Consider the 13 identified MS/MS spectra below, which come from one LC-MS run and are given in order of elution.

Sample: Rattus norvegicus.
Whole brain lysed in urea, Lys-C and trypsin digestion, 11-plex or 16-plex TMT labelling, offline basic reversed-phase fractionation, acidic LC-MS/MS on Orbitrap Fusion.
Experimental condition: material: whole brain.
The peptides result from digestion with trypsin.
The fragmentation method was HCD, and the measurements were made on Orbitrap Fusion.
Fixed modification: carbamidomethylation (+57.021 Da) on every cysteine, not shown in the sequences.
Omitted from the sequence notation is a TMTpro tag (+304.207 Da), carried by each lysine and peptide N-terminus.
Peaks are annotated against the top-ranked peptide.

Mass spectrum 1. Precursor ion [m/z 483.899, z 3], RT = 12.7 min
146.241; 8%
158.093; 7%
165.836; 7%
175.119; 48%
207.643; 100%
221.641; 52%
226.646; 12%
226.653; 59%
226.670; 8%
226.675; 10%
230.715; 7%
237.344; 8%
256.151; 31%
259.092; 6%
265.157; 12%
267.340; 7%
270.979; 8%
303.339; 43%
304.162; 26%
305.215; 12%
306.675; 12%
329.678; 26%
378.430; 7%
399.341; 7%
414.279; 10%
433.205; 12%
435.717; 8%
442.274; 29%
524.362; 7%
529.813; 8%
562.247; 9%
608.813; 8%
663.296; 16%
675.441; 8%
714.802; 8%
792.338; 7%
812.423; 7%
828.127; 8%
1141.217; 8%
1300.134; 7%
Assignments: y(1) +R 175.119, y(2) +E 304.162, y(3) +E 433.205, y(4) +E 562.247, y(5) +T 663.296, y(6) +E 792.338, b(1) +H 442.274, b(1)^2 221.641, b(2)^2 +S 265.157, b(3)^2 +E 329.678, y(1)-17 158.093, b(2)-18^2 256.151, b(5)-18^2 435.717, a(1) 414.279, int. EE 259.092, cleaved tag 305.215
Call: HSEETEEER
Match confidence: 0.99
Theoretical neutral mass: 1448.6704 Da; Explained intensity: 46%; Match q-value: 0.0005; Protein: Secretogranin-1 (Chgb, O35314); Species: Rattus norvegicus; Order taken from the database: none

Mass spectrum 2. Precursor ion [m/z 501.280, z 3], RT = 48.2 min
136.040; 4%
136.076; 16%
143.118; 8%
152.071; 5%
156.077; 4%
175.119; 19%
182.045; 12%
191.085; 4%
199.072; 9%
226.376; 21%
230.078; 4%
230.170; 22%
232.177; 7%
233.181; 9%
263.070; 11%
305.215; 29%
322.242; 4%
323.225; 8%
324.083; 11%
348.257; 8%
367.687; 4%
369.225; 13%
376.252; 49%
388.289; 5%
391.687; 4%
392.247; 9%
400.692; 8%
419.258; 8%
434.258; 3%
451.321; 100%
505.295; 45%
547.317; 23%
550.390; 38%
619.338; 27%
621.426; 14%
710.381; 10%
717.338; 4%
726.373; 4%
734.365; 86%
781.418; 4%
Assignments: y(1) +K 451.321, y(2) +V 550.390, y(3) +A 621.426, b(1) +A 376.252, b(2) +E 505.295, b(3) +N 619.338, b(4) +D 734.365, b(4)-17 717.338, a(1) 348.257, int. ND 230.078, int. DM[Oxidation] 263.070, cleaved tag 305.215
Call: AENDM[Oxidation]AVK
Match confidence: 0.99
Theoretical neutral mass: 1500.8103 Da; Explained intensity: 62%; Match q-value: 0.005; Protein: Calmodulin-regulated spectrin-associated protein 2 (Camsap2, D4AEC2); Species: Rattus norvegicus; Order taken from the database: none

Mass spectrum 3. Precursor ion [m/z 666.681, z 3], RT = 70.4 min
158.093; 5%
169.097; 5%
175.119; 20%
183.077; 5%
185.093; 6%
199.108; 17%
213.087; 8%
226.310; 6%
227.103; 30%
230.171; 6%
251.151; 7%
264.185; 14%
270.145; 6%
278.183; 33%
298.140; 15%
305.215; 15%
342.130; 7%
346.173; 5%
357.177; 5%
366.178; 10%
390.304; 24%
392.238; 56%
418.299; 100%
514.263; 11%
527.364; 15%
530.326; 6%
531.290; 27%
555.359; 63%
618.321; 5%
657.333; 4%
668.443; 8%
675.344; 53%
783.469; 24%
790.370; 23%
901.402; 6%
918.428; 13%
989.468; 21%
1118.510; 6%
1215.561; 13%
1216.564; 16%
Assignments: y(1) +R 175.119, y(5) 531.290, y(6) +S 618.321, y(7) +G 675.344, y(8) +D 790.370, y(9) +Q 918.428, y(10) +A 989.468, y(11) +E 1118.510, y(12) +P 1215.561, b(1) +I 418.299, b(2) +H 555.359, b(2)^2 278.183, b(3) +I 668.443, b(4) +D 783.469, b(4)^2 392.238, y(1)-17 158.093, y(3)-17 346.173, y(5)-17 514.263, y(7)-18 657.333, y(9)-17 901.402, a(1) 390.304, a(2) 527.364, int. PA 169.097, int. SP 185.093, int. PE-28 199.108, int. DP 213.087, int. PE 227.103, int. HI 251.151, int. PAT 270.145, int. PEA 298.140, int. DPE 342.130, int. SPAT 357.177, int. HID 366.178, cleaved tag 305.215, y(12) isotope 1216.564
Call: IHIDPEAQDGSPATSR
Match confidence: 0.99
Theoretical neutral mass: 1997.0139 Da; Explained intensity: 95%; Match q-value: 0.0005; Protein: PDZ and LIM domain protein 4 (Pdlim4, P36202); Species: Rattus norvegicus; Order taken from the database: P12-S15

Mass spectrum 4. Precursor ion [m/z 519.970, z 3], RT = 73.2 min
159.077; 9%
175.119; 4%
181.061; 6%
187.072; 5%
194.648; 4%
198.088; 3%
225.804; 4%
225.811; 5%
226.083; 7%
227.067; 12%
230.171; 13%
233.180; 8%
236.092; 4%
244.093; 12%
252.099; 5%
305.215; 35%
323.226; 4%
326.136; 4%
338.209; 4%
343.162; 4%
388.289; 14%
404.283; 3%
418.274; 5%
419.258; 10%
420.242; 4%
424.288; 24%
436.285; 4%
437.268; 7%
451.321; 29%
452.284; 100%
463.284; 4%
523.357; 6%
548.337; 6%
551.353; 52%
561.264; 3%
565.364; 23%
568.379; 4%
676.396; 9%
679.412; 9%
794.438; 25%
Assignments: y(1) +K 451.321, y(2) +N 565.364, b(1) +F 452.284, b(2) +V 551.353, b(3) +Q 679.412, b(4) +D 794.438, y(2)-17 548.337, y(3)-17 676.396, a(1) 424.288, a(2) 523.357, int. DA-28 159.077, int. DA 187.072, int. QD 244.093, int. VQD 343.162, cleaved tag 305.215
Call: FVQDAQNK
Match confidence: 0.99
Theoretical neutral mass: 1556.8808 Da; Explained intensity: 70%; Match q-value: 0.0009; Order taken from the database: A5-Q6

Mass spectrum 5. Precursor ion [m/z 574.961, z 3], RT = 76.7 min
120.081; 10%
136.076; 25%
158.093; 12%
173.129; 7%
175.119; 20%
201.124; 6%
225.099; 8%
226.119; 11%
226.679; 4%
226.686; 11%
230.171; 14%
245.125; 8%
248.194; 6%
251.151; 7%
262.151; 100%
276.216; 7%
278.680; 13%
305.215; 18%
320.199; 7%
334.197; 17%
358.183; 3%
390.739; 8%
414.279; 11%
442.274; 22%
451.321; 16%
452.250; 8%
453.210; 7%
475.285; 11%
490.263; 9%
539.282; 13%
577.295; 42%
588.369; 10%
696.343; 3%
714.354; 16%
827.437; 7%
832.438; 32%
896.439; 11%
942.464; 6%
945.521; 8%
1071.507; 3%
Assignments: y(1) +R 175.119, y(2) +S 262.151, y(4) +LD 490.263, y(5) +S 577.295, y(6) +H 714.354, y(7) +L 827.437, y(8) +D 942.464, y(9) +E 1071.507, b(1) +M[Oxidation] 452.250, b(2) +S 539.282, b(5) +LED 896.439, y(1)-17 158.093, y(2)-17 245.125, y(6)-18 696.343, b(2)-64 475.285, b(3)-64 588.369, b(5)-64 832.438, b(6)-64 945.521, int. SL-28 173.129, int. SL 201.124, int. HS 225.099, int. LH 251.151, int. DLHS 453.210, cleaved tag 305.215
Call: M[Oxidation]SLEDLHSLDSR
Match confidence: 0.99
Theoretical neutral mass: 1721.8579 Da; Explained intensity: 67%; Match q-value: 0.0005; Protein: Ubiquitin carboxyl-terminal hydrolase CYLD (Cyld, Q66H62); Species: Rattus norvegicus; Order taken from the database: L9-D10

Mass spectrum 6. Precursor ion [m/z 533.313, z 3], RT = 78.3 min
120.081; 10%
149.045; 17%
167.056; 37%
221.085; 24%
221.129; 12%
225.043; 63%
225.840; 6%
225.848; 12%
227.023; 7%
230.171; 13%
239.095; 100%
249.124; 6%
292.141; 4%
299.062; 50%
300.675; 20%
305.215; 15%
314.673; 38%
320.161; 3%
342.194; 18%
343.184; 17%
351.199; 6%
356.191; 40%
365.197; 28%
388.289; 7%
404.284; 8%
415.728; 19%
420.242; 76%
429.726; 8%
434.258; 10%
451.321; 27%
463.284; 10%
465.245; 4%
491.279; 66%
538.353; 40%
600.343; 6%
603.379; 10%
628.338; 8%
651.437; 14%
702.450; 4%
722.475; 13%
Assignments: y(1) +K 451.321, y(2) +S 538.353, y(3) +L 651.437, y(4) +A 722.475, b(1) +D 420.242, b(2) +A 491.279, b(3) +H 628.338, b(3)^2 314.673, b(4)^2 +T 365.197, b(4)-18^2 356.191, b(5)-18^2 429.726, b(6)-18^2 465.245, a(2) 463.284, a(3) 600.343, int. TF-28 221.129, int. TF 249.124, int. TFA 320.161, imm F 120.081, cleaved tag 305.215
Call: DAHTFALSK
Match confidence: 0.99
Theoretical neutral mass: 1596.9121 Da; Explained intensity: 48%; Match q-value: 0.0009; Order taken from the database: none

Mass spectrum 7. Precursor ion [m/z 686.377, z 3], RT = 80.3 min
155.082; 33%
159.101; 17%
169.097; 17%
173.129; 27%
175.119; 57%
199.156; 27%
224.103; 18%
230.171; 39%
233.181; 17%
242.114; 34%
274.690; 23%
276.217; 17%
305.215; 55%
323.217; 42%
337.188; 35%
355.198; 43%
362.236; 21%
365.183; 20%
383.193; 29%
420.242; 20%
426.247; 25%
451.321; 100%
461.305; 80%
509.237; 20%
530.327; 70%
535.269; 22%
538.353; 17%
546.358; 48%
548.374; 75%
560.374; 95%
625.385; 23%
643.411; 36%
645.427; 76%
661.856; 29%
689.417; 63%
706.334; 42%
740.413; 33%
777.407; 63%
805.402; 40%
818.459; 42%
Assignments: y(1) +K 451.321, y(2) +S 538.353, y(3) +S 625.385, y(4) +D 740.413, y(5)^2 +V 420.242, b(1) +G 362.236, b(2) +V 461.305, b(3) +V 560.374, b(4) +E 689.417, b(5) +E 818.459, cleaved tag 305.215
Call: GVVEETANNVDSSK
Match confidence: 0.99
Theoretical neutral mass: 2056.0934 Da; Explained intensity: 35%; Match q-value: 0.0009; Protein: Bridge-like lipid transfer protein family member 1 (Bltp1, F1LVK0); Species: Rattus norvegicus; Order taken from the database: T6-N9

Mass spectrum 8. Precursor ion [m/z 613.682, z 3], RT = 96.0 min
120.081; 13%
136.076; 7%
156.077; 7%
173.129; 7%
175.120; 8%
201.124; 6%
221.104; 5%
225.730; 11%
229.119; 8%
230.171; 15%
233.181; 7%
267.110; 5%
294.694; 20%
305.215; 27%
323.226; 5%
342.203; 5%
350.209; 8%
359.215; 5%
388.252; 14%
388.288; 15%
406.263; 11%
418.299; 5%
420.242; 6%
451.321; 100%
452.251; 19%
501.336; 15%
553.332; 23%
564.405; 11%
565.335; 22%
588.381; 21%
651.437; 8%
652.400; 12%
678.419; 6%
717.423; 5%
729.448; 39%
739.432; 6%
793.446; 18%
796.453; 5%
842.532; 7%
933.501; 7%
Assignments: y(1) +K 451.321, y(2) +H 588.381, y(2)^2 294.694, y(3) +E 717.423, y(3)^2 359.215, y(5) +SE 933.501, b(1) +M[Oxidation] 452.251, b(2) +L 565.335, b(3) +L 678.419, b(4) +D 793.446, y(3)-18^2 350.209, b(2)-64 501.336, b(4)-64 729.448, b(5)-64 842.532, int. LS-28 173.129, int. LS 201.124, int. LD 229.119, int. EH 267.110, int. LLD 342.203, cleaved tag 305.215
Call: M[Oxidation]LLDLSEEHK
Match confidence: 0.90
Theoretical neutral mass: 1838.0105 Da; Explained intensity: 64%; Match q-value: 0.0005; Order taken from the database: S6-E7

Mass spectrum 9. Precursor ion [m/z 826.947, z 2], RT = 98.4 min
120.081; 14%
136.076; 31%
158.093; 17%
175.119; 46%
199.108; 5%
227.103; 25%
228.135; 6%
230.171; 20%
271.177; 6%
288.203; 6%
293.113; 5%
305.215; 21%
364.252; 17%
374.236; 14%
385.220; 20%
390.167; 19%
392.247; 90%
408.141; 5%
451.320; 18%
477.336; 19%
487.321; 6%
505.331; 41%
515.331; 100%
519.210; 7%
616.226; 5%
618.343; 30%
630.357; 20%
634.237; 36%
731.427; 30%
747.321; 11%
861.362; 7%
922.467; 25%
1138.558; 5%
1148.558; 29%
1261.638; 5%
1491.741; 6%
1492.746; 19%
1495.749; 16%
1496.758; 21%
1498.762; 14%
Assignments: y(1) +R 175.119, y(2) +L 288.203, y(4) +IN 515.331, y(5) +D 630.357, y(7) +YE 922.467, y(9) +PE 1148.558, y(10) +I 1261.638, b(1) +S 392.247, b(2) +I 505.331, b(4) +PE 731.427, b(7) +YED 1138.558, y(1)-17 158.093, y(2)-17 271.177, y(3)-17 385.220, b(2)-18 487.321, a(1) 364.252, a(2) 477.336, int. PE-28 199.108, int. PE 227.103, int. IN 228.135, int. EY 293.113, int. PEY 390.167, int. YED 408.141, int. PEYE 519.210, int. PEYED 634.237, int. PEYEDI 747.321, imm Y 136.076, cleaved tag 305.215
Call: SIPEYEDINLR
Match confidence: 0.99
Theoretical neutral mass: 1651.8742 Da; Explained intensity: 78%; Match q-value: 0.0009; Protein: Holocarboxylase synthetase (Hlcs, D4AA38); Species: Rattus norvegicus; Order taken from the database: P3-E4, Y5-E6, I8-N9

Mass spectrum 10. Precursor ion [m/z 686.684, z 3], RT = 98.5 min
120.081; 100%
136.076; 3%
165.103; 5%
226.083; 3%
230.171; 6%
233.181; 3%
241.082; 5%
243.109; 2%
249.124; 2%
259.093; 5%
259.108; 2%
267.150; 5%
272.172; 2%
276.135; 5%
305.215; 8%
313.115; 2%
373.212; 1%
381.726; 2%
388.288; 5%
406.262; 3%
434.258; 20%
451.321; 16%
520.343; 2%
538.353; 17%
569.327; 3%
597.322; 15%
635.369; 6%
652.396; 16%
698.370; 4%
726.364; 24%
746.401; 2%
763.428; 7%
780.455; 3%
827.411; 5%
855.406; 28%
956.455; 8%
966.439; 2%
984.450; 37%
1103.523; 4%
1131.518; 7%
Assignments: y(1) +K 451.321, y(2) +S 538.353, y(3) +N 652.396, y(4) +Q 780.455, b(1) +E 434.258, b(2) +Y 597.322, b(3) +E 726.364, b(4) +E 855.406, b(5) +E 984.450, b(6) +F 1131.518, y(2)-18 520.343, y(3)-17 635.369, y(4)-17 763.428, y(4)-18^2 381.726, b(5)-18 966.439, a(1) 406.262, a(2) 569.327, a(3) 698.370, a(4) 827.411, a(5) 956.455, a(6) 1103.523, int. EE-18 241.082, int. QN 243.109, int. EE 259.093, int. FQ 276.135, imm F 120.081, imm Y 136.076, cleaved tag 305.215
Call: EYEEEFFQNSK
Match confidence: 0.99
Theoretical neutral mass: 2057.0239 Da; Explained intensity: 90%; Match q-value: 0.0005; Protein: Dynamin-like GTPase OPA1, mitochondrial (Opa1, Q2TA68); Species: Rattus norvegicus; Order taken from the database: none

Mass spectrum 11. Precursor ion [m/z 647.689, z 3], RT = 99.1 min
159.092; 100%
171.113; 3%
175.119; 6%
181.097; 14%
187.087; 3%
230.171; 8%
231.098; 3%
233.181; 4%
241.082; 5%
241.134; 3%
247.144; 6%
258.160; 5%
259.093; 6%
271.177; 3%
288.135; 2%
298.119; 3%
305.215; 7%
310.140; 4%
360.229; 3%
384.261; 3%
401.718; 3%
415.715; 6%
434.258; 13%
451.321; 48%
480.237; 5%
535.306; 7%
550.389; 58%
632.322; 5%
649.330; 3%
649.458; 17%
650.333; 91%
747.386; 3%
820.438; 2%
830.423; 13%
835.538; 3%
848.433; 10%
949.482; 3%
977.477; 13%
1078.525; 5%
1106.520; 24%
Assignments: y(1) +K 451.321, y(2) +V 550.389, y(3) +V 649.458, y(4) +W 835.538, b(1) +E 434.258, b(2) +T 535.306, b(3) +D 650.333, b(4) +P 747.386, b(5) +T 848.433, b(6) +E 977.477, b(7) +E 1106.520, b(3)-18 632.322, b(5)-18 830.423, a(5) 820.438, a(6) 949.482, a(7) 1078.525, int. TE 231.098, int. EE-18 241.082, int. EE 259.093, imm W 159.092, cleaved tag 305.215
Call: ETDPTEEWVVK
Match confidence: 0.99
Theoretical neutral mass: 1940.0388 Da; Explained intensity: 83%; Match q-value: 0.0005; Protein: Reticulon-3 (Rtn3, Q6RJR6); Species: Rattus norvegicus; Order taken from the database: none

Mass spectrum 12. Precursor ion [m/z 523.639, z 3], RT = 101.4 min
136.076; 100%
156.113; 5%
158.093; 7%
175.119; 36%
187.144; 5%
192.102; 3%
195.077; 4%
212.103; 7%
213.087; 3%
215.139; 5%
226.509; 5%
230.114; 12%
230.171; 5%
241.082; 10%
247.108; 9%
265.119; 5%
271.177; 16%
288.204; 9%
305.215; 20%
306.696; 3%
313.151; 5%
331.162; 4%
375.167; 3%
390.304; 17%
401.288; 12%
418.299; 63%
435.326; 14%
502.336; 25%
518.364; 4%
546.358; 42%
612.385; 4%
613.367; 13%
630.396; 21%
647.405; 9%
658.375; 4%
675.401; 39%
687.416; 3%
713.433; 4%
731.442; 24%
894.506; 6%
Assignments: y(1) +R 175.119, y(2) +L 288.204, y(3) +I 401.288, y(4) +T 502.336, y(5) +Q 630.396, y(6) +T 731.442, y(7) +Y 894.506, b(1) +L 418.299, b(2) +Q 546.358, b(3) +E 675.401, y(1)-17 158.093, y(2)-17 271.177, y(5)-18 612.385, y(5)-17 613.367, y(5)-18^2 306.696, y(6)-18 713.433, b(3)-17 658.375, a(1) 390.304, a(2) 518.364, a(3) 647.405, int. TI-28 187.144, int. TQ-18 212.103, int. TI 215.139, int. TQ 230.114, int. YT-18 247.108, int. YT 265.119, int. TQT-18 313.151, int. TQT 331.162, imm Y 136.076, cleaved tag 305.215
Call: LQEYTQTILR
Match confidence: 0.99
Theoretical neutral mass: 1567.8894 Da; Explained intensity: 91%; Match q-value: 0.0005; Protein: Calretinin (Calb2, P47728); Species: Rattus norvegicus; Order taken from the database: none

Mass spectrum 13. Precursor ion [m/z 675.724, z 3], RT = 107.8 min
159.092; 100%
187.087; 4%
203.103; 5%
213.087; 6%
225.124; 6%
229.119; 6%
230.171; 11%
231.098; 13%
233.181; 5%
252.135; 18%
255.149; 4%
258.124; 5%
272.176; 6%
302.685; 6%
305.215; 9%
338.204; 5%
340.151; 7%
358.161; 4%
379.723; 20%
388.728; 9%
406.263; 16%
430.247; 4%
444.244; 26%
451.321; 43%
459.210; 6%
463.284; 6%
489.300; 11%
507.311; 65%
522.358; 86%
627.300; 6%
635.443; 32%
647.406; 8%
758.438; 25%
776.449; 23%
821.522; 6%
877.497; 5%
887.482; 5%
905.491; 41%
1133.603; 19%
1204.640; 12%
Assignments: y(1) +K 451.321, y(2) +A 522.358, y(3) +L 635.443, y(4) +W 821.522, b(1) +T 406.263, b(2) +T 507.311, b(5) +PAT 776.449, b(6) +E 905.491, b(8) +LD 1133.603, b(9) +A 1204.640, b(2)-18 489.300, b(5)-18 758.438, b(6)-18 887.482, a(6) 877.497, int. TE-28 203.103, int. TE-18 213.087, int. LD 229.119, int. TE 231.098, int. AW 258.124, int. ELD-18 340.151, int. ELD 358.161, int. TELD 459.210, int. PATELD 627.300, imm W 159.092, cleaved tag 305.215
Call: TTPATELDAWLAK
Match confidence: 0.99
Theoretical neutral mass: 2024.1439 Da; Explained intensity: 80%; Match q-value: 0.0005; Protein: UPF0696 protein C11orf68 homolog (Bles03, Q566Q8); Species: Rattus norvegicus; Order taken from the database: P3-T5, L7-D8